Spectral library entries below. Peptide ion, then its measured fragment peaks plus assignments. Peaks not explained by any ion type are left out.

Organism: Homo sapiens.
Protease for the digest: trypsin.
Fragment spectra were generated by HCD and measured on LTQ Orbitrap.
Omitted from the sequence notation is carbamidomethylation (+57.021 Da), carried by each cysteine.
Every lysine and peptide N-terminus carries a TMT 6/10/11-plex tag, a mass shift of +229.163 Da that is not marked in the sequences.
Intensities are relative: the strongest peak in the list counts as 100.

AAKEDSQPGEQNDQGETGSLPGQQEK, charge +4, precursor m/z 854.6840
101.07[7] [immonium Q]
102.05[11] [immonium E]
159.08[8] [internal TG]
187.07[7] [internal GE]
230.17[24] [tag ion]
283.14[15] [internal QPG]
284.12[10] [internal PGE]
358.13[8] [internal QND]
372.22[8] [y4-H2O++]
376.28[40] [y1]
401.22[8] [y5-NH3++]
411.20[7] [internal PGQQ]
449.75[10] [y6-NH3++]
458.26[58] [y6++]
487.29[13] [b5++]
505.32[19] [y2]
530.81[9] [b6++]
531.31[9] [b6++ isotope]
594.83[100] [b7++]
633.38[25] [y3]
671.87[13] [b9++]
736.39[34] [b10++]
800.42[20] [b11++]
818.46[14] [y5]
857.44[18] [b12++]
914.96[38] [b13++]
915.52[96] [y6]
973.58[7] [b5]
978.98[10] [b14++]
1188.66[11] [b7]
Confidence: 99%